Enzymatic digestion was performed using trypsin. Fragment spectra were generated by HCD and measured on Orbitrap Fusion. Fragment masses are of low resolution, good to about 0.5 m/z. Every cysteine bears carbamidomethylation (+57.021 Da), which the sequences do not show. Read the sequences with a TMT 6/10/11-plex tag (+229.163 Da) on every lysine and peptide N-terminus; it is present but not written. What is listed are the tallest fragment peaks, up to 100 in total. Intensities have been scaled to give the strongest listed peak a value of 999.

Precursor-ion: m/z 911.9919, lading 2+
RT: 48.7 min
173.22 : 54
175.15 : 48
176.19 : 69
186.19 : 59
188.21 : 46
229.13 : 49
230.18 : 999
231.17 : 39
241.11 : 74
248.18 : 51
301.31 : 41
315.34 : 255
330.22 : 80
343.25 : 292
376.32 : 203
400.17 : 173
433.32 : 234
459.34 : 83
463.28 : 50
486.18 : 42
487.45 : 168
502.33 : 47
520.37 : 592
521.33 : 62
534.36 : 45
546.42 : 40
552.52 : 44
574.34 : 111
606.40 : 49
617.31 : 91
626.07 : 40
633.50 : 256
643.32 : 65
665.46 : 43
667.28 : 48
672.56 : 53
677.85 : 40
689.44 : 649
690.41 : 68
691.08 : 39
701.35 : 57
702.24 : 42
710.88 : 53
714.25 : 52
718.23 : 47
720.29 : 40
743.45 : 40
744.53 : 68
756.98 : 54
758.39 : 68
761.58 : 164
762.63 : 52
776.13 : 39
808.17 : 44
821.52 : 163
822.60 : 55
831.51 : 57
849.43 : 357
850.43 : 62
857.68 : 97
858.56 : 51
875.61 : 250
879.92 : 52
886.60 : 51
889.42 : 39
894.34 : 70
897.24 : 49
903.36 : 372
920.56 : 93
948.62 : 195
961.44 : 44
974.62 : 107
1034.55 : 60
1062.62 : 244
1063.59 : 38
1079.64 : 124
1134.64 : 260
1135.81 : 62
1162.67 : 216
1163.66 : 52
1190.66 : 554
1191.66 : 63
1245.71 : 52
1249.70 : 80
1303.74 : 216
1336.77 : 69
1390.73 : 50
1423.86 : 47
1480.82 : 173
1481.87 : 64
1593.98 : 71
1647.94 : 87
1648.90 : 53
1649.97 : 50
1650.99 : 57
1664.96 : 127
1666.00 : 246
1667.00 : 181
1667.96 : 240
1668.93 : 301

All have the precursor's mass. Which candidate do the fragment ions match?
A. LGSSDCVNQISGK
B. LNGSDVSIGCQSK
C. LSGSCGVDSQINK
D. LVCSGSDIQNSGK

Answer: A
b and y ions matched: 23 for A, 5 for B, 7 for C and 13 for D.

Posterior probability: 0.99
Annotated peaks: 376.32 y1 +K, 433.32 y2 +G, 520.37 y3 +S, 633.50 y4 +I, 761.58 y5 +Q, 875.61 y6 +N, 974.62 y7 +V, 1134.64 y8 +C, 1249.70 y9 +D, 1336.77 y10 +S, 1423.86 y11 +S, 1480.82 y12 +G, 343.25 b1 +L, 400.17 b2 +G, 487.45 b3 +S, 574.34 b4 +S, 689.44 b5 +D, 849.43 b6 +C, 948.62 b7 +V, 1062.62 b8 +N, 1190.66 b9 +Q, 1303.74 b10 +I, 1390.73 b11 +S, 502.33 y3-H2O, 743.45 y5-H2O, 744.53 y5-NH3, 857.68 y6-H2O, 831.51 b6-H2O, 315.34 a1, 459.34 a3, 546.42 a4, 821.52 a6, 920.56 a7, 1034.55 a8, 1162.67 a9, 903.36 p-H2O++, 521.33 y3 13C, 690.41 b5 13C, 762.63 y5 13C, 850.43 b6 13C, 1063.59 b8 13C, 1135.81 y8 13C, 1191.66 b9 13C, 1481.87 y12 13C